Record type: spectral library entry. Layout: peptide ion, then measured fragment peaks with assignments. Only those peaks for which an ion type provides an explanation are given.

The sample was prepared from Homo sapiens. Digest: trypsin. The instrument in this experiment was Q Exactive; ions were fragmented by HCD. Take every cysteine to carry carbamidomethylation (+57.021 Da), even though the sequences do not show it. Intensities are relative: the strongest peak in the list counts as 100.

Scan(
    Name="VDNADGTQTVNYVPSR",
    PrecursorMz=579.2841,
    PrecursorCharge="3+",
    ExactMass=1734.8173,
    masses=np.array([136.0755,173.1282,175.1189,201.1239,214.1180,250.1183,278.1131,342.1765,359.2034,377.1810,458.2716,478.2310,621.3348,718.3510,735.3771,834.4460,884.3825,935.4940]),
    heights=np.array([21,11,23,6,7,9,8,21,58,8,32,12,33,11,100,19,28,14]),
    ann=["imm. Y","TV-28 internal","y1","TV internal","VN internal","NY-28 internal","NY internal","y3-17","y3","VNY internal","y4","TVNY internal","y5","y6-17","y6","y7","b9-18","y8"]
)
Match confidence: 90%